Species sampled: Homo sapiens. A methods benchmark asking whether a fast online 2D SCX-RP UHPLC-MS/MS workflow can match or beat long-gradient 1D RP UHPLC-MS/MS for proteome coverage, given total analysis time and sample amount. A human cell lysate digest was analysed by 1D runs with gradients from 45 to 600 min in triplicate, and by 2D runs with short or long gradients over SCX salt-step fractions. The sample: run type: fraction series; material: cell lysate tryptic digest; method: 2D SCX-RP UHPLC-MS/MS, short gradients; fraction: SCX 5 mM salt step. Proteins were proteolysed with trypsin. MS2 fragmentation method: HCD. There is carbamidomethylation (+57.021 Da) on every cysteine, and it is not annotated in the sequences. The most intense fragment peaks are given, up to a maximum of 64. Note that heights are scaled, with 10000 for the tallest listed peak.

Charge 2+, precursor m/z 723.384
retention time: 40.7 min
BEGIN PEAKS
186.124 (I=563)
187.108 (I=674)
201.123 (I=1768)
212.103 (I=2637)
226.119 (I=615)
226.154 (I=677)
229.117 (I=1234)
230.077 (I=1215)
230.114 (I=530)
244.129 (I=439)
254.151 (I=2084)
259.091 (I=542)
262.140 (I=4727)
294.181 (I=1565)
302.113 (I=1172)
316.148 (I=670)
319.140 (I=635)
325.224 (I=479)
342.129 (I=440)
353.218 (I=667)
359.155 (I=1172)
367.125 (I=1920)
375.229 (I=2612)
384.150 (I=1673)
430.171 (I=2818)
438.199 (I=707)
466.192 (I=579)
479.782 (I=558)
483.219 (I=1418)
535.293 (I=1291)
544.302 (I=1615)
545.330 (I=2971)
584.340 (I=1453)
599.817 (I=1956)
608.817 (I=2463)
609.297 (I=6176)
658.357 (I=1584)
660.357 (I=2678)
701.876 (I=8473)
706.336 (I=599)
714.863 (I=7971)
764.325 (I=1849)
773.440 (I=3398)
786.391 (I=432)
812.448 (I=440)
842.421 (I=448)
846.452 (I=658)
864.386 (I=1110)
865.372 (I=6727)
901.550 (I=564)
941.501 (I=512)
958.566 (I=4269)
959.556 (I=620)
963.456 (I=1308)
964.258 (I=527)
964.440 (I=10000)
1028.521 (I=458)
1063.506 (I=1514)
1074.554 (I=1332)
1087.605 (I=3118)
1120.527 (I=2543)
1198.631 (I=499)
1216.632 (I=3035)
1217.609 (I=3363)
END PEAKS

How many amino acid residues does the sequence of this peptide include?
13 residues in total.

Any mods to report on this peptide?
Yes. Modification(s): carbamylation on the N-terminus.

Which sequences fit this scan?
[Carbamyl]-SVEEGKIDGIIDK
How sure: almost certain

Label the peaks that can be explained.
y2 262.140, y3 375.229, y5 545.330, y6 660.357, y7 773.440, y9 958.566, y9^2 479.782, y10 1087.605, y10^2 544.302, y11 1216.632, y11^2 608.817, y12^2 658.357, b2 230.114, b3 359.155, b7 786.391, y2-H2O 244.129, y10-H2O^2 535.293, y11-H2O 1198.631, y11-H2O^2 599.817, b2-H2O 212.103, prec-NH3^2 714.863, int(GK) 186.124, int(VE-CO) 201.123, int(VE) 229.117, int(EE) 259.091